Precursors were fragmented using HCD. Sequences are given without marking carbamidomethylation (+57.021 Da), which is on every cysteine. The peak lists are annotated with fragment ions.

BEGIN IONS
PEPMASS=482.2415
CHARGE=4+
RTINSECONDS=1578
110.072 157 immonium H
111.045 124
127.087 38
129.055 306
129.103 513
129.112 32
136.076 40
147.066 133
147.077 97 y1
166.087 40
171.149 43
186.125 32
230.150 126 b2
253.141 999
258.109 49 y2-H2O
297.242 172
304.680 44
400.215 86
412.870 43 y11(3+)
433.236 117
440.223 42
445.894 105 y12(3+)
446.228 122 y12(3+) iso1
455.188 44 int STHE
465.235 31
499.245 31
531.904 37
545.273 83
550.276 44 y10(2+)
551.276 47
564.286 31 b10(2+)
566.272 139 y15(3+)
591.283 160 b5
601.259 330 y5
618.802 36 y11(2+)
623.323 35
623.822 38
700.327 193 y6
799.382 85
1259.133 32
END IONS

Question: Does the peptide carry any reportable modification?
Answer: Yes. Modification list: oxidation on M4.

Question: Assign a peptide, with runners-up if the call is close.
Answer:
  TKVM(ox)DVHDGKVVSTHEQ (prob. 99%)

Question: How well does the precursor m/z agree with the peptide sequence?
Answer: Calc. m/z 482.2401, error +2.9 ppm.